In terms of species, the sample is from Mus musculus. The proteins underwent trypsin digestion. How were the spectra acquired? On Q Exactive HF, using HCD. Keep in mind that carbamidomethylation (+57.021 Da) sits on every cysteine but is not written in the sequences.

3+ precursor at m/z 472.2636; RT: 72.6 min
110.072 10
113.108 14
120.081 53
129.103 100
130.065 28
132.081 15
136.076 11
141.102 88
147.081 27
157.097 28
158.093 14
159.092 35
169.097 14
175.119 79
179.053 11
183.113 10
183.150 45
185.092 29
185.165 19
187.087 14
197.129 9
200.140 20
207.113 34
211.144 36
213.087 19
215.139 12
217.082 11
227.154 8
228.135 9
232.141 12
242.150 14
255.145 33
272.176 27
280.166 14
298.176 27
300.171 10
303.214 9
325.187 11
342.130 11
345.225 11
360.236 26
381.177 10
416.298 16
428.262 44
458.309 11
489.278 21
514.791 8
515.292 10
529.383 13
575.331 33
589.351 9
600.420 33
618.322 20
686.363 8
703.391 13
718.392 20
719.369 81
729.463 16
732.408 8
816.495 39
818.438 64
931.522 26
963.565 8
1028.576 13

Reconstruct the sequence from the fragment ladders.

The precursor's neutral mass is 1413.769 Da, given m/z 472.2636 and charge 3+.

Stepping through the y ions from the C-terminus, beginning from water plus a proton (19.018):
y1 175.119: +156.101 = R
y2 303.214: +128.095 = K
y3 360.236: +57.022 = G
y4 489.278: +129.042 = E
y5 618.322: +129.044 = E
y6 719.369: +101.047 = T
y7 818.438: +99.069 = V
y8 931.522: +113.084 = L/I
y9 1028.576: +97.054 = P
Spacing between the final y ion and MH+: 386.20 = an open gap

Reading, N- to C-terminus: [gap 386.20]PLVTEEGKR (unresolved stretches are given as masses). L is written for L/I.

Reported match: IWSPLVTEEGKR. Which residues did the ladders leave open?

The gap of 386.20 is IWS, calculated 386.195.
The whole peptide comes to 1413.762 Da, against 1413.769 measured.

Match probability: 99%
Peak assignments:
  175.119 y1
  303.214 y2
  360.236 y3
  489.278 y4
  618.322 y5
  719.369 y6
  818.438 y7
  931.522 y8
  1028.576 y9
  514.791 y9^2
  300.171 b2
  158.093 y1-NH3
  272.176 a2
  280.166 int SPL-H2O
  298.176 int SPL
  159.092 imm. W
Likely interfering peptide: VKPAPDETSFSEALLKR [z=4] - y3 416.298, y4 529.383, y5 600.420, y6 729.463, y7 816.495, y8 963.565